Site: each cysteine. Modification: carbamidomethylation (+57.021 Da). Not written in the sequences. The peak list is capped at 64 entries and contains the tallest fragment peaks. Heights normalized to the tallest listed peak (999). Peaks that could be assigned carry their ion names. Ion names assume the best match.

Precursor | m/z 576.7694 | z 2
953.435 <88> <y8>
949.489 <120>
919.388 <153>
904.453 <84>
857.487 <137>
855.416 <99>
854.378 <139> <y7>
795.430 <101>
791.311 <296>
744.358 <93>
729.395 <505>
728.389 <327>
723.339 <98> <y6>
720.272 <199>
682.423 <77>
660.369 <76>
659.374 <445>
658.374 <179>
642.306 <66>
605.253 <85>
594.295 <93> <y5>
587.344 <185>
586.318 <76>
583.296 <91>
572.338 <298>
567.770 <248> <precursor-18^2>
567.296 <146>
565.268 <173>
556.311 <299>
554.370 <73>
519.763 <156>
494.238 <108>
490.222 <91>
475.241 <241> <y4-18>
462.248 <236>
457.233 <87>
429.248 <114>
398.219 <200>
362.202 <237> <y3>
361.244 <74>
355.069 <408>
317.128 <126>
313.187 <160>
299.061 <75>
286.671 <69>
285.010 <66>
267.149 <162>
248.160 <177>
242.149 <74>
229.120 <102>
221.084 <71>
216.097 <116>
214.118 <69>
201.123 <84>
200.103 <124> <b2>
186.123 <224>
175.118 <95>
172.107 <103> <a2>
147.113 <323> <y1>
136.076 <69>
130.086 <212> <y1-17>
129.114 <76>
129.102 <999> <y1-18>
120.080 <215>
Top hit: QAVMETMSQK 0.99
Modified residues: none
Formula: C46H81N13O17S2
Precursor error: -6.3 ppm
Bonds covered: 6 of 9
Species: Cricetulus griseus
Precursor neutral mass: 1151.524 Da
Order taken from the database: Q1-A2, T6-M7, S8-Q9
Further peaks fit a co-eluting peptide: KIQALQQQADDAEDR (3+), giving y1 175.118 | y4 490.222 | y5 605.253 | b6 682.423 | y7 791.311

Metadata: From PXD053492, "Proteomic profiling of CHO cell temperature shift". This sample is of Cricetulus griseus origin. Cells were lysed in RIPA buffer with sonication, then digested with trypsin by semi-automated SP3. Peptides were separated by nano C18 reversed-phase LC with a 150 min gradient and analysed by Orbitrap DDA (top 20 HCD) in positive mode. Recorded for this sample: strain: CHO-K1 (monoclonal antibody producing); material: cells; medium: SFM-II; treatment: temperature shift to 31 °C. Digestion protease: trypsin. Mass spectrometer: Orbitrap Eclipse. Fragmentation method: HCD.